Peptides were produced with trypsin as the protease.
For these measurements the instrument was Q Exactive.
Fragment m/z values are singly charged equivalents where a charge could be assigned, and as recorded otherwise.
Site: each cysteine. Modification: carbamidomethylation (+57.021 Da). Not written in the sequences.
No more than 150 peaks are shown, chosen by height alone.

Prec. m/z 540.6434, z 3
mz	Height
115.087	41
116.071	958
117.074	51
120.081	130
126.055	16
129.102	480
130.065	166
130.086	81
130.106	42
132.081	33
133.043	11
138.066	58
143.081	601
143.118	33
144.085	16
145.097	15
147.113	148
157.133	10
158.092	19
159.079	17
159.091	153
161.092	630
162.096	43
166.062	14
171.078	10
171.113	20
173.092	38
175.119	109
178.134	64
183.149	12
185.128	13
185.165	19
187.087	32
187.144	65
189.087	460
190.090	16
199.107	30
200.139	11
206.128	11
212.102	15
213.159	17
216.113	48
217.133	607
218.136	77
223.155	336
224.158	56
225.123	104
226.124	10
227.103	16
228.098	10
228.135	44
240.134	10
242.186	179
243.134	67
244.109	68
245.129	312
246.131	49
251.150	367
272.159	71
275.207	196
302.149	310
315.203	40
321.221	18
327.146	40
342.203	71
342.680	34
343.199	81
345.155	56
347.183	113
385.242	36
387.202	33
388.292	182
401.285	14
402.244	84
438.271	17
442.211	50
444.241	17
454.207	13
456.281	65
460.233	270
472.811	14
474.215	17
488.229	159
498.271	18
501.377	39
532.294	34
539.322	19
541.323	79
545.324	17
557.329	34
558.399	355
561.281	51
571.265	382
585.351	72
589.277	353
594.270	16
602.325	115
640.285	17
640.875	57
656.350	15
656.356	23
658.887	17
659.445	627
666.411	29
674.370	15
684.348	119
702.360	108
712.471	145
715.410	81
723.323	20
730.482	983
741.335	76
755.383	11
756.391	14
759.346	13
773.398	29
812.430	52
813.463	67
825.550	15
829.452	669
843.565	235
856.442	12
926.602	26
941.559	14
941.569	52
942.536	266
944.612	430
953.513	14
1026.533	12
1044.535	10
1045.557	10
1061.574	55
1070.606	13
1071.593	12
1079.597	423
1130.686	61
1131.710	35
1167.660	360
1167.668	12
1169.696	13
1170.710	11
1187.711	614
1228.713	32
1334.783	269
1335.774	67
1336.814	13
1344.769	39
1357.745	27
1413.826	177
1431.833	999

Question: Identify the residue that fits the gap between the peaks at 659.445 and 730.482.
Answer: The peaks are 71.037 apart, matching alanine (A) with residue mass 71.037.

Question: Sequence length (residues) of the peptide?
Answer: The peptide is 15 residues long.

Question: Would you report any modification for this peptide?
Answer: None.

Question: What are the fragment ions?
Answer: 147.113 = y1+ | 275.207 = y2+ | 388.292 = y3+ | 501.377 = y4+ | 558.399 = y5+ | 659.445 = y6+ | 730.482 = y7+ | 843.565 = y8+ | 944.612 = y9+ | 472.811 = y9++ | 1130.686 = y10+ | 1187.711 = y11+ | 1334.783 = y12+ | 1431.833 = y13+ | 189.087 = b2+ | 129.102 = y1-H2O+ | 130.086 = y1-NH3+ | 321.221 = y6-H2O++ | 712.471 = y7-H2O+ | 825.550 = y8-H2O+ | 926.602 = y9-H2O+ | 1169.696 = y11-H2O+ | 585.351 = y11-H2O++ | 658.887 = y12-H2O++ | 1413.826 = y13-H2O+ | 171.078 = b2-H2O+ | 759.346 = b7-H2O+ | 161.092 = a2+ | 143.118 = int(GI-CO) | 145.097 = int(AT-CO) | 157.133 = int(IA-CO) | 171.113 = int(GI) | 173.092 = int(AT) | 185.128 = int(IA) | 199.107 = int(TP) | 216.113 = int(GW-CO) | 217.133 = int(PF-CO) | 242.186 = int(LK) | 244.109 = int(GW) | 245.129 = int(PF) | 272.159 = int(TGI) | 302.149 = int(PFG) | 327.146 = int(GWT-H2O) | 343.199 = int(IATG) | 345.155 = int(GWT) | 385.242 = int(TGIL) | 488.229 = int(PFGW) | 589.277 = int(PFGWT) | 702.360 = int(PFGWTI) | 120.081 = immonium F | 159.091 = immonium W | 130.106 = y1-H2O+ isotope | 162.096 = a2+ isotope | 190.090 = b2+ isotope | 218.136 = int(PF-CO) isotope | 246.131 = int(PF) isotope

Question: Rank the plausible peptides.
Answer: STPFGWTIATGILKK (very high)

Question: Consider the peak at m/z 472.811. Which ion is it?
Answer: The peak at m/z 472.811 is the ion y9++, which here means the last 9 residues (TIATGILKK), charge 2+.